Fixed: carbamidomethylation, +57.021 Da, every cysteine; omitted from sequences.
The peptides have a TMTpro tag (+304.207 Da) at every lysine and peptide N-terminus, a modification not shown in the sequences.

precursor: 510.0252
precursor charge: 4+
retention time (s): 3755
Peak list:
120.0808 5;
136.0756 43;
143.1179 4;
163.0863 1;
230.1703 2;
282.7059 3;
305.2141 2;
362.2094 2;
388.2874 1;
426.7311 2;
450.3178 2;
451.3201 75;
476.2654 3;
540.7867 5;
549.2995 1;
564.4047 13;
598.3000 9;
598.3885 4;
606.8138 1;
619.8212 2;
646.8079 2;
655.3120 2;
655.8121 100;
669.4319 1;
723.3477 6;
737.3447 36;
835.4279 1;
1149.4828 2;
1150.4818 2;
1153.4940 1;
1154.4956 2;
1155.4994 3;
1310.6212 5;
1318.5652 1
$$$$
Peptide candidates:
- FRDEVEDDYIK, probability 0.99
Modifications: only the fixed ones | Formula: C79[13C]14H143N17[15N]4O29 | Calculated monoisotopic mass: 2036.0712 Da | Precursor error: +0.3 ppm | Matched intensity: 89% | Species: Mus musculus | Neutral mass: 2036.072 Da
Peak labels: 120.0808 immonium F, 136.0756 immonium Y, 282.7059 y2^2, 305.2141 tag ion, 362.2094 b3^2, 426.7311 b4^2, 451.3201 y1, 476.2654 b5^2, 540.7867 b6^2, 564.4047 y2, 598.3000 b7^2, 646.8079 b8-H2O^2, 655.8121 b8^2, 737.3447 b9^2, 835.4279 b4-NH3, 1310.6212 b8

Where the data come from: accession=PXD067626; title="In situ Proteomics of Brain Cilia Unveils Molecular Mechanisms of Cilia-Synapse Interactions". The sample was obtained from Mus musculus. Recorded for this sample: extract: streptavidin-enriched biotinylated proteins; fraction: fraction 3. Peptides were generated by digestion with trypsin. Frag. method: HCD.